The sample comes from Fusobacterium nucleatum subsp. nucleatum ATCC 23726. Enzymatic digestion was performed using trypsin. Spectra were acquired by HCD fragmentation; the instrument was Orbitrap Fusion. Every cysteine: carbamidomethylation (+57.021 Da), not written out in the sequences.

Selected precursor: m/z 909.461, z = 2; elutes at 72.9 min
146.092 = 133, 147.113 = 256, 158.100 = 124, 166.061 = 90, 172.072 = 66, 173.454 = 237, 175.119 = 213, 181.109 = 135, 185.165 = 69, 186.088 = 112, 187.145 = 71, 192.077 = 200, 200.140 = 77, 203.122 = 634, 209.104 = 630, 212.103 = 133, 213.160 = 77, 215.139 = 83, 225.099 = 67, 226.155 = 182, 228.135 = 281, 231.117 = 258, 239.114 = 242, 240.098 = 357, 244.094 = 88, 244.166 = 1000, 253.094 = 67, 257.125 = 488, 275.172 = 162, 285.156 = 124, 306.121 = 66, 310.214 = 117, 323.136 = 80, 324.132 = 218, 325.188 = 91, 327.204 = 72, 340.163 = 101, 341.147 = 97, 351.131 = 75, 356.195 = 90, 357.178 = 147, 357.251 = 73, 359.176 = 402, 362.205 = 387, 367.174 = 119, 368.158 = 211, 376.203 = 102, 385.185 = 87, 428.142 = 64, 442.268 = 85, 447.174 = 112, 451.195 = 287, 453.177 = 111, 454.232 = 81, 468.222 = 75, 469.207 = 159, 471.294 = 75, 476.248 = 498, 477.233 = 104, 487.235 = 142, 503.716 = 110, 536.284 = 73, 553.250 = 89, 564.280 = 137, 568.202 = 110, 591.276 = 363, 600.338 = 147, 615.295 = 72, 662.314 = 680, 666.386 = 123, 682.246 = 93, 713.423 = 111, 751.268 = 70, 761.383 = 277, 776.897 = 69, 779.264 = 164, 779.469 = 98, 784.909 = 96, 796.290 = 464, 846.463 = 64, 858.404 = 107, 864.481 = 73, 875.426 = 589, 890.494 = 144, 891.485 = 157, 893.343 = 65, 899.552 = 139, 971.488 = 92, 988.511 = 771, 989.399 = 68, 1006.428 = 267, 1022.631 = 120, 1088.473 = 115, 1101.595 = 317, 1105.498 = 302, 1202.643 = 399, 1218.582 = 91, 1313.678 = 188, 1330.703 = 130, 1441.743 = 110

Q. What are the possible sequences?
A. AHDEDNNPIVIENIPK (very likely, 90%)

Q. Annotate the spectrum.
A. y(1) at 147.113; a(2) at 181.109; b(2) at 209.104; y(2)-H2O at 226.155; y(2) at 244.166; b(3)-H2O at 306.121; int(PIV) at 310.214; b(3) at 324.132; int(NPI) at 325.188; int(IEN) at 357.178; y(3) at 357.251; b(8)^2 at 447.174; b(4) at 453.177; int(ENIP) at 454.232; y(4) at 471.294; b(9)^2 at 503.716; b(10)^2 at 553.250; b(5) at 568.202; y(5) at 600.338; int(PIVIEN) at 666.386; b(6) at 682.246; y(6) at 713.423; b(7)-NH3 at 779.264; b(7) at 796.290; b(8) at 893.343; b(9)-NH3 at 989.399; b(9) at 1006.428; y(9) at 1022.631; b(10)-NH3 at 1088.473; b(10) at 1105.498; b(11) at 1218.582
Another precursor seems to contribute: MVQQQTILNVADNSGAK [z=2] - b(2) at 231.117; y(3) at 275.172; b(3) at 359.176; y(4) at 362.205; y(5) at 476.248; b(4) at 487.235; y(6) at 591.276; b(5) at 615.295; y(7) at 662.314; y(8) at 761.383; y(9) at 875.426; y(10) at 988.511; y(11) at 1101.595; y(12) at 1202.643; y(13) at 1330.703